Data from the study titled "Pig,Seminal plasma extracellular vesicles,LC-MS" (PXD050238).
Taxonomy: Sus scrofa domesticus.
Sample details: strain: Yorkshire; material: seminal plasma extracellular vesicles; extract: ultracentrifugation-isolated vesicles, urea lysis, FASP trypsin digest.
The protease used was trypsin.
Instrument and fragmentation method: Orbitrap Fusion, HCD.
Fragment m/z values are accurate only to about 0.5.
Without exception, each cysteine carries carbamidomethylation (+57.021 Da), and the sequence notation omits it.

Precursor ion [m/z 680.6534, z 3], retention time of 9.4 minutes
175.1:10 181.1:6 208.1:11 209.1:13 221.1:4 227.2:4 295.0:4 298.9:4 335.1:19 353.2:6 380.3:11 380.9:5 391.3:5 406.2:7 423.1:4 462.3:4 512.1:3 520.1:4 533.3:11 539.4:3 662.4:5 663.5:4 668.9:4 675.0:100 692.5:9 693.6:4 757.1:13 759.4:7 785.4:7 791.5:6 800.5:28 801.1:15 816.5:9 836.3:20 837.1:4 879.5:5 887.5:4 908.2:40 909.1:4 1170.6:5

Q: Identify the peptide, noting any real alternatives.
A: QPGSASEGRGPEAGPEAASER (high)

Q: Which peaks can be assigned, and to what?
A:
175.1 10 y1+
181.1 6 ?
208.1 11 b2-H2O+
209.1 13 b2-NH3+
221.1 4 ?
227.2 4 ?
295.0 4 ?
298.9 4 ?
335.1 19 ?
353.2 6 b4-NH3+
380.3 11 y7++
380.9 5 ?
391.3 5 y3+
406.2 7 ?
423.1 4 ?
462.3 4 y4+
512.1 3 ?
520.1 4 ?
533.3 11 y5+
539.4 3 ?
662.4 5 y6+
663.5 4 ?
668.9 4 ?
675.0 100 precursor-H2O+++
692.5 9 y14++
693.6 4 ?
757.1 13 y15++
759.4 7 y7+
785.4 7 ?
791.5 6 y16-H2O++
800.5 28 y16++
801.1 15 ?
816.5 9 y8+
836.3 20 y17++
837.1 4 ?
879.5 5 y18++
887.5 4 y9+
908.2 40 y19++
909.1 4 ?
1170.6 5 y12+

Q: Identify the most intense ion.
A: Identity of m/z 675.0: precursor-H2O+++ - the whole peptide after loss of water.

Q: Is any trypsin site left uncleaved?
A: missed=1; after R9.

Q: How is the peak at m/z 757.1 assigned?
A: What appears at m/z 757.1 is y15++, namely the last 15 residues (EGRGPEAGPEAASER), charge 2+.

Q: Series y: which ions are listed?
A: y1, y3, y4, y5, y6, y7, y8, y9, y12, y14, y15, y16, y17, y18 and y19.